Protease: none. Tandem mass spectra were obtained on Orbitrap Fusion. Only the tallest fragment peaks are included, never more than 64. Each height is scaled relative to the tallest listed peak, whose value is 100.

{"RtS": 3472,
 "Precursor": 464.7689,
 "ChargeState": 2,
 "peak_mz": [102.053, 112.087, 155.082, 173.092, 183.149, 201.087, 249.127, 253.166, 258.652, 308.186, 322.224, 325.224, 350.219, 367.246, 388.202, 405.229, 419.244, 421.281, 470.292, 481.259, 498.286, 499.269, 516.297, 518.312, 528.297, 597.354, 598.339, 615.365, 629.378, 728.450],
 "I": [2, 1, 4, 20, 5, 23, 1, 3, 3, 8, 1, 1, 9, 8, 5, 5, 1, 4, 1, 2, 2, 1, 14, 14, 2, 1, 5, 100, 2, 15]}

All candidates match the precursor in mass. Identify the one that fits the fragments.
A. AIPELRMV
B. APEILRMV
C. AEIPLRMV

The answer is C.

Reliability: near certain
Assignments: imm. R-NH3 = 112.087; a2 = 173.092; b2 = 201.087; y2 = 249.127; y5 2+ = 308.186; PLR internal = 367.246; y3-NH3 = 388.202; y3 = 405.229; PLRM internal = 498.286; y4 = 518.312; y5-NH3 = 598.339; y5 = 615.365; y6 = 728.450